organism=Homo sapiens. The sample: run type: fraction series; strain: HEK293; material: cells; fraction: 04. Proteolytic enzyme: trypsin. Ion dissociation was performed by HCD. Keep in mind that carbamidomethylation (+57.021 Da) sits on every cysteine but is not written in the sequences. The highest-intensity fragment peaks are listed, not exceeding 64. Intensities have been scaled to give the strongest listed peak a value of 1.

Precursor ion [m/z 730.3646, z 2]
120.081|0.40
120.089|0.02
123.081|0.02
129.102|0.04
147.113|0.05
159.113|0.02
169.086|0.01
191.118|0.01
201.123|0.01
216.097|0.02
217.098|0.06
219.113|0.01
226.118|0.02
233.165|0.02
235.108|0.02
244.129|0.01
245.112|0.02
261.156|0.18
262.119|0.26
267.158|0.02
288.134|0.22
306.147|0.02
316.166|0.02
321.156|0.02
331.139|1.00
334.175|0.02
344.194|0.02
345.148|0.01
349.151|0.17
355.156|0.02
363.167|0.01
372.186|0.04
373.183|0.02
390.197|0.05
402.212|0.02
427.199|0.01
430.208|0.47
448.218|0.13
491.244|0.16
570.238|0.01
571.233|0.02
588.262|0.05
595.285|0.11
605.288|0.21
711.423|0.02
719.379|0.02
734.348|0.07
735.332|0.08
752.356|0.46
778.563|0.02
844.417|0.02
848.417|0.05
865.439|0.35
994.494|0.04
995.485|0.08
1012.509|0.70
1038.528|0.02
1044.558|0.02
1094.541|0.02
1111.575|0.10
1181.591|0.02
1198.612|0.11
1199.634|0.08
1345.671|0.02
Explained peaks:
120.081: immonium F
129.102: y(1)-H2O
147.113: y(1)
216.097: internal NT
217.098: internal FS-H2O
235.108: internal FS
244.129: y(2)-NH3
261.156: y(2)
262.119: b(2)
316.166: internal FSV-H2O
321.156: a(3)
331.139: b(3)-H2O
334.175: internal FSV
349.151: b(3)
363.167: internal FNT
372.186: y(3)-H2O
390.197: y(3)
430.208: b(4)-H2O
448.218: b(4)
491.244: y(4)
588.262: y(5)-NH3
595.285: b(5)
605.288: y(5)
734.348: y(6)-H2O
735.332: y(6)-NH3
752.356: y(6)
848.417: y(7)-NH3
865.439: y(7)
994.494: y(8)-H2O
995.485: y(8)-NH3
1012.509: y(8)
1094.541: y(9)-NH3
1111.575: y(9)
1181.591: y(10)-NH3
1198.612: y(10)
1345.671: y(11)
Candidate sequences:
  [Carbamyl]-AFSVFLFNTENK, 99%
Precursor error: +0.2 ppm
Explained intensity: 88%
Bonds covered: 11 of 11
Taxon: Homo sapiens
Neutral mass: 1458.715 Da